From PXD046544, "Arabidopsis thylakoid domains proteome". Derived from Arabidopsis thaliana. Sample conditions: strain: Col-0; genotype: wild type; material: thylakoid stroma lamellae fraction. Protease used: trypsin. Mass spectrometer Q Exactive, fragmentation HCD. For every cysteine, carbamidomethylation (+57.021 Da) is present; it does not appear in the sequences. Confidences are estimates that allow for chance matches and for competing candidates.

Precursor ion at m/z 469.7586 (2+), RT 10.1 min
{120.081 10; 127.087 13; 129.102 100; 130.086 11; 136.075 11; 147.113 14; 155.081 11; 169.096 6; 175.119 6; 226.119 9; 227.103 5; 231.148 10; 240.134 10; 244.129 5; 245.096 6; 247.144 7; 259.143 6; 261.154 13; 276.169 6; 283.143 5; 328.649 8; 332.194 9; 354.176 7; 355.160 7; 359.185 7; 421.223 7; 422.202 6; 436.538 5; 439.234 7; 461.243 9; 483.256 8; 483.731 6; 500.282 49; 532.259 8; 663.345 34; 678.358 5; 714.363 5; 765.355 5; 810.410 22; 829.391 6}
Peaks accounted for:
- y1 +K, 147.113
- y2 +N, 261.154
- y3 +A, 332.194
- y5 +PA, 500.282
- y6 +Y, 663.345
- y7 +F, 810.410
- b2 +KF, 276.169
- b3 +Y, 439.234
- b6 +PAA, 678.358
- y1-H2O, 129.102
- y1-NH3, 130.086
- y2-NH3, 244.129
- y5-NH3, 483.256
- b2-NH3, 259.143
- b3-H2O, 421.223
- b3-NH3, 422.202
- precursor-NH3 2+, 461.243
- PA internal, 169.096
- PAA internal, 240.134
- PAAN internal, 354.176
- immonium F, 120.081
- immonium Y, 136.075
Peptide call: KFYPAANK
Chance of being right: 99%
Calculated monoisotopic mass: 937.5022 Da | Precursor mass error: +0.5 ppm | Share of listed intensity explained: 73% | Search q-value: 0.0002 | Neutral mass: 937.503 Da | Stretches of unproven order: P4-A5